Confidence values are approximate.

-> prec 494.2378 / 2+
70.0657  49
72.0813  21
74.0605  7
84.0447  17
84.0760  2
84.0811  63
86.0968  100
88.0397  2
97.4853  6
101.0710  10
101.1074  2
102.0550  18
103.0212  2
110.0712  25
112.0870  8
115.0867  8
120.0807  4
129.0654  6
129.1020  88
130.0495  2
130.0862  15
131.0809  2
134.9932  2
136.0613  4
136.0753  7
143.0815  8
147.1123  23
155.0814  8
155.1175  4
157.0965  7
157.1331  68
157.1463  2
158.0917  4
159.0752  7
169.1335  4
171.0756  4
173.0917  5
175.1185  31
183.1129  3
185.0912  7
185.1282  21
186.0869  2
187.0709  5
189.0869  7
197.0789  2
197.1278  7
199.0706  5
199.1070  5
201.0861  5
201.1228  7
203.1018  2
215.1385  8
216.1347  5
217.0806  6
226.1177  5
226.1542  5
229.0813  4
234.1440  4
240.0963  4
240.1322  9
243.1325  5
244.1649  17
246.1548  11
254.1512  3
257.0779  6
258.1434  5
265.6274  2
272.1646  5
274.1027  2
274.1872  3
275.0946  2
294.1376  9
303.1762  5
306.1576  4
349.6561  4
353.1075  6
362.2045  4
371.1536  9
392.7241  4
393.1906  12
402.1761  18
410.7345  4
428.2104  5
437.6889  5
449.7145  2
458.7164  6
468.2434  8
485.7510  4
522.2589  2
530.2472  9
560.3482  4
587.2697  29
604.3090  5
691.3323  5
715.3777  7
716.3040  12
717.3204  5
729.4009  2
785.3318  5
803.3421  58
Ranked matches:
1. ALSEGHSMR (99%)
Molecular formula: C39H66N14O14S
Monoisotopic mass: 986.4604 Da
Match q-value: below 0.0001
Peak identities:
84.0447  imm. E-H2O
86.0968  imm. L/I
102.0550  imm. E
110.0712  imm. H
112.0870  imm. R-NH3
157.1331  a2
158.0917  y1-NH3
159.0752  internal EG-CO
175.1185  y1
183.1129  internal LS-H2O
185.1282  b2
187.0709  internal EG
189.0869  internal SE-CO
199.0706  internal SE-H2O
201.1228  internal LS
217.0806  internal SE
244.1649  a3
254.1512  b3-H2O
265.6274  y4²⁺
274.1027  internal SEG
294.1376  y5²⁺
306.1576  y2
349.6561  y6-H2O²⁺
393.1906  y3
402.1761  y7²⁺
449.7145  y8-H2O²⁺
458.7164  y8²⁺
530.2472  y4
587.2697  y5
716.3040  y6
785.3318  y7-H2O
803.3421  y7

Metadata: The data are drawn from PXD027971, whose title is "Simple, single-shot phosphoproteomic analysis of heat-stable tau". Organisms in this study: Macaca mulatta and Rattus norvegicus. Sample details: material: dorsolateral prefrontal cortex; time: 25.3 years of age; age group: aged; extract: heat-stable fraction, total lysate (unenriched). Cleaved with trypsin. Data were collected on Q Exactive.